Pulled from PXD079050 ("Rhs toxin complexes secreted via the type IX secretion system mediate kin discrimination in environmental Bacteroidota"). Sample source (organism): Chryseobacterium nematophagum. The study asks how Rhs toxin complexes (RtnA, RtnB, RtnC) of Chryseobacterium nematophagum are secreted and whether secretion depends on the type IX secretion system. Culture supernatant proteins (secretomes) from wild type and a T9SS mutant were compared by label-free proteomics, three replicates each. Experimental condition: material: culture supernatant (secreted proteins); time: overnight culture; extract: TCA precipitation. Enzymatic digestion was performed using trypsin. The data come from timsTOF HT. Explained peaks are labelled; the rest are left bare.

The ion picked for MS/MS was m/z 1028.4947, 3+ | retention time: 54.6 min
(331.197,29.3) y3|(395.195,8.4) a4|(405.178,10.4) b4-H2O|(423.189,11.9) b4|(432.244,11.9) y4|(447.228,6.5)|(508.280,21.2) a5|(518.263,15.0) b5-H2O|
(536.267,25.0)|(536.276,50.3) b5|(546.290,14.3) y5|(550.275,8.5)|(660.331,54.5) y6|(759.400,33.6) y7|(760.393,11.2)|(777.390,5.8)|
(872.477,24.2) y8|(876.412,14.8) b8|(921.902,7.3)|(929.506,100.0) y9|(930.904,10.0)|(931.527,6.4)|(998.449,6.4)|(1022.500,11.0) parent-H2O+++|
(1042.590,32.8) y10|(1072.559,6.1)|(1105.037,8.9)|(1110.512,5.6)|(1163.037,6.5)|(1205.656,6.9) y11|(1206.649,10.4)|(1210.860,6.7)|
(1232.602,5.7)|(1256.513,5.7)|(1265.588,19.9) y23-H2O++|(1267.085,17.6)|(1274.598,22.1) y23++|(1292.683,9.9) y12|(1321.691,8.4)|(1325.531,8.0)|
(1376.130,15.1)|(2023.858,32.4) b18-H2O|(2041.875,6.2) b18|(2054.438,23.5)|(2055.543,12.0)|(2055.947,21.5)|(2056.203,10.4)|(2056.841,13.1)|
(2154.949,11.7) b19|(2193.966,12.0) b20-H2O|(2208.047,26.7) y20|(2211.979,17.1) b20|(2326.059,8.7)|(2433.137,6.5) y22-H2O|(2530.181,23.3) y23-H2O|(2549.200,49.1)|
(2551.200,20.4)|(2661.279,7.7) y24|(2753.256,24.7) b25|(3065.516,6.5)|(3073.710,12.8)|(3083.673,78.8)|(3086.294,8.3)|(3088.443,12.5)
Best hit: ASTYLPNEPISNDEMESYLGLVNNTPSK 0.90
Modifications: none
Chemical formula: C133H207N33O49S
Precursor error: +5.9 ppm
Backbone bonds with an ion: 13 of 27
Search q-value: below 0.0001
Neutral mass: 3082.462 Da